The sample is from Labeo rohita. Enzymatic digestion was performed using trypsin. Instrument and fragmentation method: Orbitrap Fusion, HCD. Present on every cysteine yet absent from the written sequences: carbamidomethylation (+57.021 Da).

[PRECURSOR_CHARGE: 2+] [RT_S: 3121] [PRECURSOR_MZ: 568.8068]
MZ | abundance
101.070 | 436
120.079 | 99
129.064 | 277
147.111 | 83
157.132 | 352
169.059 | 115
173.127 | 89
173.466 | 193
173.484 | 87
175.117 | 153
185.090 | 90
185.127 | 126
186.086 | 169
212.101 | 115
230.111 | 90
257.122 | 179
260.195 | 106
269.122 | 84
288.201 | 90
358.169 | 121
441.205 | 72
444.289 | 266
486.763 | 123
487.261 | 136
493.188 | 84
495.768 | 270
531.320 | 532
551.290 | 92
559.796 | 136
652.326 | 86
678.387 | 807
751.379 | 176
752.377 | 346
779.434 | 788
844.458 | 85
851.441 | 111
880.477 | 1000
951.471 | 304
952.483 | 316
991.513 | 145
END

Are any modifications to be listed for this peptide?
None.

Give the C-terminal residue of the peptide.
Arginine, R.

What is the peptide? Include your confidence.
GAQTTFSGVLR
Estimated confidence: 99%
Lower-ranked matches: -

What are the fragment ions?
175.117 y1
288.201 y2
444.289 y4
531.320 y5
678.387 y6
779.434 y7
880.477 y8
129.064 b2
257.122 b3
358.169 b4
991.513 y9-NH3
495.768 y9-H2O++
441.205 b5-H2O
101.070 a2
559.796 p-H2O++
212.101 internal QT-H2O
230.111 internal QT
120.079 imm(F)

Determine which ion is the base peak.
m/z 880.477 is y8: the last 8 residues (TTFSGVLR), charge 1+.